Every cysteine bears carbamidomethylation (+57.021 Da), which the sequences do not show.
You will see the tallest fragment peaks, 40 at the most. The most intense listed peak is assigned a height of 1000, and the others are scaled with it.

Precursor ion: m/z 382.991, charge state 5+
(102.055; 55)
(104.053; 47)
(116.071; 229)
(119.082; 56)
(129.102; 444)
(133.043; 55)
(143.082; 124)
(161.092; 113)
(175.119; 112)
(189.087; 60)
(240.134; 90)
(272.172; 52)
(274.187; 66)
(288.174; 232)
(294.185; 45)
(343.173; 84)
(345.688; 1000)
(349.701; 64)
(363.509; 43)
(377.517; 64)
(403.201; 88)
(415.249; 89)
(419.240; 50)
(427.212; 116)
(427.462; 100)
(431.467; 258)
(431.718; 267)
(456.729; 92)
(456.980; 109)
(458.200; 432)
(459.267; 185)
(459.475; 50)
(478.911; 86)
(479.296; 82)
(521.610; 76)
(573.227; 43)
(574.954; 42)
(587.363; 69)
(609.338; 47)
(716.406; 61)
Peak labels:
459.267 → y4
161.092 → a2
175.119 → y1
415.249 → y7^2
478.911 → y12^3
479.296 → y8^2
521.610 → y13^3
587.363 → y5
274.187 → y2
349.701 → y6-18^2
716.406 → y6
189.087 → b2
133.043 → immonium C(cam)
102.055 → immonium E
609.338 → y10^2
104.053 → immonium M
294.185 → y5^2
574.954 → y14^3
Peptide matches:
* STCKGCMEKIEKGQVR	very strong, 99%
Modifications: only the fixed ones
Molecular formula: C76H135N25O26S3
Calculated monoisotopic mass: 1909.9172 Da
Share of listed intensity explained: 25%
Protein match: Poly [ADP-ribose] polymerase 1 (PARP1, P09874)
Residues: 123-138
Precursor neutral mass: 1909.919 Da

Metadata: Taxonomy: Homo sapiens. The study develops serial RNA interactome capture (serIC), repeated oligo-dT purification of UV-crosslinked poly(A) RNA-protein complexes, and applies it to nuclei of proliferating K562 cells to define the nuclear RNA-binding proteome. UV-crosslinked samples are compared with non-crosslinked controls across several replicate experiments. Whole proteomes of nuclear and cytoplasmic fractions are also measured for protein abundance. Digest: trypsin. Precursor fragmentation: HCD.